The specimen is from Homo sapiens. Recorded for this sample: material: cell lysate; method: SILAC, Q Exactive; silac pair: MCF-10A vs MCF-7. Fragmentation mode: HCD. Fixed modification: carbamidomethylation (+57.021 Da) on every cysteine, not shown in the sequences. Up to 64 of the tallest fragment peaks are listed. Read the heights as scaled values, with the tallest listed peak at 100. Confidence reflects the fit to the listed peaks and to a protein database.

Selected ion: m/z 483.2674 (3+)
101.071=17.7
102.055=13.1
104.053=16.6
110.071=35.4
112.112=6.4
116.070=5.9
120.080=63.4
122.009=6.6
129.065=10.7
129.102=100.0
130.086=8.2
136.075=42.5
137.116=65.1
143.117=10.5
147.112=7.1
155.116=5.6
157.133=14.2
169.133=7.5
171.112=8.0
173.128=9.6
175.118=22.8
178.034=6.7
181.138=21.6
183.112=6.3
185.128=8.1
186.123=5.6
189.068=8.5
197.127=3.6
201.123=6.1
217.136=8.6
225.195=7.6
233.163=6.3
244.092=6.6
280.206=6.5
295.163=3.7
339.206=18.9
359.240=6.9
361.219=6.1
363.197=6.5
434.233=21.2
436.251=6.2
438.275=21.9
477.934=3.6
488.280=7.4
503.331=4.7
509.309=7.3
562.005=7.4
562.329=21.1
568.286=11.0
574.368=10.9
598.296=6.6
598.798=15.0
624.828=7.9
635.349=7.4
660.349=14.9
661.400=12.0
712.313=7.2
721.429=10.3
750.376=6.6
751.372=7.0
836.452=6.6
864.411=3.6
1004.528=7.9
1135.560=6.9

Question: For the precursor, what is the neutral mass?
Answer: 1446.780 Da, calculated as (m/z − 1.00728) × 3.

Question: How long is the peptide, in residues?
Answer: 13 residues in total.

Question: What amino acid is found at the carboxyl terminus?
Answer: It is arginine (R).

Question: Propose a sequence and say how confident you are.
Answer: KALMDEVVKATSR (confidence 99%)

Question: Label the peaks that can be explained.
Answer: Imm-E at 102.055, Imm-M at 104.053, y(1) at 175.118, b(2)-NH3 at 183.112, y(3) at 363.197, y(4) at 434.233, y(8)-H2O++ at 436.251, y(5) at 562.329, y(10)++ at 568.286, y(11)++ at 624.828, y(12)++ at 660.349, y(6) at 661.400, y(9) at 1004.528, y(10) at 1135.560

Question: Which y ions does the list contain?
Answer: y1, y3, y4, y5, y6, y9, y10, y11 and y12.

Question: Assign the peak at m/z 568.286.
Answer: That's y(10)++ at m/z 568.286, in other words the last 10 residues (MDEVVKATSR), charge 2+.

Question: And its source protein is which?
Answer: Phosphoglycerate kinase 1 (PGK1, P00558), residues 353 to 365.

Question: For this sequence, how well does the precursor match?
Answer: The m/z should be 483.2694 in theory, so the error is -4.2 ppm.